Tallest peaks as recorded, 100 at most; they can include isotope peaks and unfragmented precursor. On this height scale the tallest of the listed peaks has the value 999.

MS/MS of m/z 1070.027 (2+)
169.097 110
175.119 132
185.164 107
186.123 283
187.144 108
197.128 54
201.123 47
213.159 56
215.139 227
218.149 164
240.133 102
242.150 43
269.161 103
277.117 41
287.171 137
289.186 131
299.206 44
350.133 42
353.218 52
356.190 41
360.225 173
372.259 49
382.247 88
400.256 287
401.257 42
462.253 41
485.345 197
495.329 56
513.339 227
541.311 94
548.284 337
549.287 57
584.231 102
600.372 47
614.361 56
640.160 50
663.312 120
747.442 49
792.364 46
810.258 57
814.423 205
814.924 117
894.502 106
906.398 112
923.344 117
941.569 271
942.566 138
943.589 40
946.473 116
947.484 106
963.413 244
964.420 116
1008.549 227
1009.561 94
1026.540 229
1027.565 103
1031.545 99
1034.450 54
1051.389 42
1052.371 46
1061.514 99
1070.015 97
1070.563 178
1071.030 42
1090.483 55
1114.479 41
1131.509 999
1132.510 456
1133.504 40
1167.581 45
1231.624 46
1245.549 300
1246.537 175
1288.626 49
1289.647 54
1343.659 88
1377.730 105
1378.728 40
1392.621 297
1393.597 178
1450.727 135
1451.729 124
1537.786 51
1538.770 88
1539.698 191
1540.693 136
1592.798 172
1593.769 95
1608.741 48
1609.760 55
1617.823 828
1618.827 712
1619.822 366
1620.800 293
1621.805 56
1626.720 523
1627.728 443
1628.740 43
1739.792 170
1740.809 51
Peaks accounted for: y2 at 218.149, y3 at 289.186, y4 at 360.225, y6 at 548.284, y7 at 663.312, y8 at 792.364, y9 at 906.398, y10 at 963.413, y11 at 1034.450, y12 at 1131.509, y13 at 1245.549, y14 at 1392.621, y15 at 1539.698, y16 at 1626.720, y17 at 1739.792, b2 at 186.123, b3 at 287.171, b4 at 400.256, b5 at 513.339, b6 at 600.372, b7 at 747.442, b8 at 894.502, b9 at 1008.549, y2-NH3 at 201.123, y12-NH3 at 1114.479, b2-NH3 at 169.097, b3-H2O at 269.161, b4-H2O at 382.247, b5-H2O at 495.329, a4 at 372.259, a5 at 485.345, parent-NH3²⁺ at 1061.514, TL-CO internal at 187.144, TL-H2O internal at 197.128, TL internal at 215.139, PAGNED internal at 584.231, b4 M+1 at 401.257, y6 M+1 at 549.287, y10 M+1 at 964.420, y12 M+1 at 1132.510, y12 M+2 at 1133.504, y15 M+1 at 1540.693, y16 M+1 at 1627.728, y16 M+2 at 1628.740, y17 M+1 at 1740.809
Best hit: GKTLISFFNPAGNEDGMAAAK
P(correct): 0.99
Modified residues: none; Calculated mass: 2138.0466 Da; Explained intensity: 54%; Protein: NAD(P) transhydrogenase subunit alpha (pntA, Q5LPM8); Protein's organism: Ruegeria pomeroyi; Order taken from the database: G1-K2, G16-M17, A20-K21

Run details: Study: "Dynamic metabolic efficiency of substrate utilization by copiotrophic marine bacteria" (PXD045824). The study's record names Alteromonas macleodii and Ruegeria pomeroyi DSS-3. Recorded for this sample: strain: DSS-3; material: cells; medium: acetate. The proteins were cleaved with trypsin. Which instrument? Orbitrap Fusion.